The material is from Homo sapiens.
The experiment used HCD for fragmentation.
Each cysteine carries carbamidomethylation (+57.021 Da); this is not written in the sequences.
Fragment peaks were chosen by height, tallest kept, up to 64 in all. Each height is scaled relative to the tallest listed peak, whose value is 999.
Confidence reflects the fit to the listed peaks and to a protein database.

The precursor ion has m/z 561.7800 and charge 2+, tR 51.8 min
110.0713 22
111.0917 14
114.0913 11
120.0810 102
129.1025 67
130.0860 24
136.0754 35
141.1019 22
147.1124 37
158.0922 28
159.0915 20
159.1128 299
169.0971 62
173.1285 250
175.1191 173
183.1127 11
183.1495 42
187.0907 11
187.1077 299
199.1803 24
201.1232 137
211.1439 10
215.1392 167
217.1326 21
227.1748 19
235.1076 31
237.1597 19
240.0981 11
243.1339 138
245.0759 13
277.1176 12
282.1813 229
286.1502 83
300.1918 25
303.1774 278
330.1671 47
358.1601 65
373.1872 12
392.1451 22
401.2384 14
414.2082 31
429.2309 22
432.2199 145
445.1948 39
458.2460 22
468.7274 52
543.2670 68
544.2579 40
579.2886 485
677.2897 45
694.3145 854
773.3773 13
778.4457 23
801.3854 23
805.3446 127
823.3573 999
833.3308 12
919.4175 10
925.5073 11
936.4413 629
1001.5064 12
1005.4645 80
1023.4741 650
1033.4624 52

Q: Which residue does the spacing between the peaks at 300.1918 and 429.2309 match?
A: The observed gap, 129.0391, agrees with the residue mass of glutamate (E), 129.0426.

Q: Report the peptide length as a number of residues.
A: Residues: 9.

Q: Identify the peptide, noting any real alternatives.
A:
#1 VSLEDFEQR: fairly high, 90%

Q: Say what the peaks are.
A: 175.1191 y1, 303.1774 y2, 432.2199 y3, 579.2886 y4, 694.3145 y5, 823.3573 y6, 936.4413 y7, 468.7274 y7++, 1023.4741 y8, 187.1077 b2, 300.1918 b3, 429.2309 b4, 544.2579 b5, 158.0922 y1-NH3, 286.1502 y2-NH3, 414.2082 y3-H2O, 677.2897 y5-NH3, 805.3446 y6-H2O, 919.4175 y7-NH3, 1005.4645 y8-H2O, 169.0971 b2-H2O, 282.1813 b3-H2O, 159.1128 a2, 401.2384 a4, 173.1285 internal-SL-CO, 183.1127 internal-SL-H2O, 201.1232 internal-SL, 215.1392 internal-LE-CO, 243.1339 internal-LE, 245.0759 internal-ED, 277.1176 internal-FE, 330.1671 internal-SLE, 358.1601 internal-LED, 392.1451 internal-EDF, 445.1948 internal-SLED, 120.0810 Imm-F

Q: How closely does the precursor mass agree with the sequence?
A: Theory gives m/z 561.7749; the error is then +9.0 ppm.